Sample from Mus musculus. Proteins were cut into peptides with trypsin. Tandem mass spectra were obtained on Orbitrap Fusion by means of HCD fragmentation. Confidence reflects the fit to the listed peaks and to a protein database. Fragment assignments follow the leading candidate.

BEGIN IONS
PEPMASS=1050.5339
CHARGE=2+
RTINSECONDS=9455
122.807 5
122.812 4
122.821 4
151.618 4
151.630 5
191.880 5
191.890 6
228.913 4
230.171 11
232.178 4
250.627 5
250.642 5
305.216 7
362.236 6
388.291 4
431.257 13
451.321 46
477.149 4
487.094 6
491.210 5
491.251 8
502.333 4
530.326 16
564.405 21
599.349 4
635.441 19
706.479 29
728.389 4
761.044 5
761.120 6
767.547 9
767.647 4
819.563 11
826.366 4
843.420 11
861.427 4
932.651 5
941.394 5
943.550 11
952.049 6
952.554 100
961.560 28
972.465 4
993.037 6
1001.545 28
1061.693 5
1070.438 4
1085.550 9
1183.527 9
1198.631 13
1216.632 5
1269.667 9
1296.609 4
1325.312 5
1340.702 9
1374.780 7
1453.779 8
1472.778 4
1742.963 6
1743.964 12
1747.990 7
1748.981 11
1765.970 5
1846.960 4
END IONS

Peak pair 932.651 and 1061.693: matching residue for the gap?
The gap amounts to 129.042; the matching residue is glutamate (E) at residue mass 129.043.

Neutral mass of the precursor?
2099.053 Da = 2 × (m/z − 1.00728).

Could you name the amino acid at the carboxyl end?
Lysine, written K.

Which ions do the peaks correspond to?
305.216  whole tag
362.236  b1
431.257  b2-H3PO4
451.321  y1
530.326  b3-H3PO4
564.405  y2
635.441  y3
706.479  y4
819.563  y5
826.366  b5-H3PO4
932.651  y6
941.394  b6-H3PO4
1001.545  parent-H3PO4^2
1061.693  y7
1070.438  b7-H3PO4
1183.527  b8-H3PO4
1296.609  b9-H3PO4
1374.780  y10-H3PO4

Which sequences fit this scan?
  [TMTpro]-GS[Phospho]VS[Phospho]EDELIAAIK[TMTpro]: very strong

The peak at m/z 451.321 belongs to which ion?
At m/z 451.321 the ion is y1, which denotes the last residue (K), charge 1+.

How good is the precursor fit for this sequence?
A theoretical m/z of 1050.5298 puts the error at +3.9 ppm.

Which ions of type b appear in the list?
b1.

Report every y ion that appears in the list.
y1, y2, y3, y4, y5, y6 and y7.